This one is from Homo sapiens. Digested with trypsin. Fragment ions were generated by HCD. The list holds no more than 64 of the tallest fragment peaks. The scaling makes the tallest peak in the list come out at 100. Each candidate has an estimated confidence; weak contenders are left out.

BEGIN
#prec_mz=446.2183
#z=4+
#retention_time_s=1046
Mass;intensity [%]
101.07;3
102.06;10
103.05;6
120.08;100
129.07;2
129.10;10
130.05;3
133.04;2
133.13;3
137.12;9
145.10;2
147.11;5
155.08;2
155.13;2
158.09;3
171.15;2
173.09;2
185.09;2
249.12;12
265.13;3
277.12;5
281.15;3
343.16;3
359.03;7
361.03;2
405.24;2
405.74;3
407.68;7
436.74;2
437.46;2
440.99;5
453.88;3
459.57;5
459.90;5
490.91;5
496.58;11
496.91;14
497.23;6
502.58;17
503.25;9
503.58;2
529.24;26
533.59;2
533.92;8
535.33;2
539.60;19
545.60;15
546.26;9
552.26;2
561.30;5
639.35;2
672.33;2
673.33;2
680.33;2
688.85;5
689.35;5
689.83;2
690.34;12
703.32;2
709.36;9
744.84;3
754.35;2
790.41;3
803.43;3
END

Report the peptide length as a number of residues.
13 residues.

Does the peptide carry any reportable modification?
Yes, this peptide carries carbamidomethylation on C4.

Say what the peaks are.
E immonium = 102.06, F immonium = 120.08, y1-H2O = 129.10, C(cam) immonium = 133.04, y1 = 147.11, a2 = 249.12, b2 = 277.12, y4++ = 281.15, y10+++ = 459.57, y11+++ = 502.58, y12+++ = 545.60, y4 = 561.30, y5-H2O = 672.33, y10-NH3++ = 680.33, y10++ = 688.85, y10++ M+1 = 689.35, y5 = 690.34, b11-H2O++ = 744.84, y6 = 803.43

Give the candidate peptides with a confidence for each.
* FEEC[+57.0215]RKEIEEREK - very strong